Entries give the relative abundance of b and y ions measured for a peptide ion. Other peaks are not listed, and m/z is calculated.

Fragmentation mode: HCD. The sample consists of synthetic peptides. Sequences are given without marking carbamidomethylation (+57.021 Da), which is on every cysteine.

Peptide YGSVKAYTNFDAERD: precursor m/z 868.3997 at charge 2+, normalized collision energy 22
290.146 17 y2
308.124 31 b3
407.193 41 b4
490.226 52 y4
535.287 44 b5
606.325 55 b6
665.307 57 y11^2
752.321 23 y6
758.357 48 y13^2
769.388 57 b7
786.868 21 y14^2
801.881 48 b14^2
866.364 34 y7
967.412 69 y8
1130.475 100 y9
1201.512 95 y10
1246.574 41 b11
1329.607 47 y11

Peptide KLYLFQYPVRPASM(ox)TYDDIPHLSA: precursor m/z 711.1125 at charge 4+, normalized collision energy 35
177.087 13 y2
214.119 3 y4^2
242.186 13 b2
290.171 4 y3
333.205 3 b5^2
397.234 7 b6^2
405.250 8 b3
427.230 17 y4
518.334 29 b4
524.283 100 y5
637.367 15 y6
654.877 4 b10^2
665.402 24 b5
738.922 6 b12^2
752.394 12 y7
782.438 19 b13^2
793.461 30 b6
855.955 22 b14^2
867.421 32 y8
867.421 32 y22^3
906.479 14 b15^2
943.459 11 y17^2
956.524 15 b7

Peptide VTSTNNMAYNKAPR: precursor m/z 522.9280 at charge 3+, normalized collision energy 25
175.119 1 y1
201.123 16 b2
272.172 3 y2
293.177 1 y5^2
343.209 3 y3
374.709 1 y6^2
410.227 1 y7^2
471.304 1 y4
475.747 1 y8^2
532.769 2 y9^2
585.347 2 y5
589.790 8 y10^2
617.289 1 b6
640.314 13 y11^2
683.830 100 y12^2
734.354 46 y13^2
748.410 3 y6
819.447 3 y7
950.488 1 y8
1064.531 1 y9
1178.573 1 y10

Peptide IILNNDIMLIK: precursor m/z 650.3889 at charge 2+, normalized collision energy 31
147.113 30 y1
227.175 80 b2
260.197 24 y2
340.259 5 b3
373.281 17 y3
504.321 22 y4
537.305 11 y9^2
617.405 10 y5
683.372 4 b6
732.432 9 y6
846.475 23 y7
927.497 9 b8
960.518 57 y8
1073.602 100 y9
1186.686 7 y10

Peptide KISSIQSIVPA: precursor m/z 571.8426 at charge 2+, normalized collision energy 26
187.108 100 y2
286.176 7 y3
372.716 2 b7^2
429.258 1 b8^2
478.792 1 b9^2
529.334 1 b5
657.393 2 b6
744.425 5 b7
857.509 18 b8
956.578 77 b9

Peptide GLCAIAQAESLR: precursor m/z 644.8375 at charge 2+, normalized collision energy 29
171.113 6 b2
175.119 6 y1
288.203 2 y2
331.143 24 b3
375.235 10 y3
402.181 24 b4
504.278 9 y4
515.265 7 b5
559.785 8 y10^2
575.315 16 y5
586.302 3 b6
703.373 29 y6
714.360 1 b7
774.410 100 y7
785.397 1 b8
887.495 50 y8
958.532 38 y9
1118.562 11 y10

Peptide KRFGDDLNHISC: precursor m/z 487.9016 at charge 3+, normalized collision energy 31
179.048 100 y1
266.081 59 y2
360.177 12 b6^2
542.270 84 b9^2
598.812 17 b10^2
642.328 14 b11^2
719.347 16 b6
946.474 35 b8

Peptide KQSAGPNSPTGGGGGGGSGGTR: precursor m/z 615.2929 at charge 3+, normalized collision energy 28
353.167 11 y9^2
385.693 13 b8^2
415.230 20 b4
438.700 23 y12^2
472.251 14 b5
534.263 29 y6
537.750 100 y14^2
581.266 24 y15^2
591.284 31 y7
648.306 55 y8
683.347 14 b7
705.327 40 y9
762.349 34 y10
770.379 37 b8
819.370 27 y11
876.392 57 y12
977.440 23 y13